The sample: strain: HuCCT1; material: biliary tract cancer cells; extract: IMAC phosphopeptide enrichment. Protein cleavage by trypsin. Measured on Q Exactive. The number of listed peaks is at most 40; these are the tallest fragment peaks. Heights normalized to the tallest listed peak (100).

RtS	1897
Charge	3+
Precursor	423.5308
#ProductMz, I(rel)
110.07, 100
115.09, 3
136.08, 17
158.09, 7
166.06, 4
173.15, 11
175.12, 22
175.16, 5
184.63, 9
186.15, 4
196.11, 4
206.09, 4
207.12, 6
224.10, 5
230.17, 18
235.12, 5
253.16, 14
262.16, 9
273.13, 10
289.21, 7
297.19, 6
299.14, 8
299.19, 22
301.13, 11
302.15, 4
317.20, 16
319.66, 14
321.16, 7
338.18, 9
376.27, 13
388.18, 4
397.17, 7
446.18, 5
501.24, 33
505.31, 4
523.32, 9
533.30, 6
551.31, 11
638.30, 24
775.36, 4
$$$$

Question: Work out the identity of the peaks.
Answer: 175.12 y1 +R; 338.18 y2 +Y; 501.24 y3 +Y; 638.30 y4 +H; 319.66 y4^2+; 775.36 y5 +H; 388.18 y5^2+; 397.17 b1 +[TMT6plex]-S[Phospho]; 158.09 y1-NH3; 321.16 y2-NH3; 533.30 b3-H3PO4; 207.12 int(PH-CO); 235.12 int(PH); 273.13 int(HY-CO); 301.13 int(HY); 110.07 imm(H); 136.08 imm(Y); 230.17 whole tag

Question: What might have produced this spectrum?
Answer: [TMT6plex]-S[Phospho]PHHYYR
Confidence in the match: high, 99%
Other contenders: none close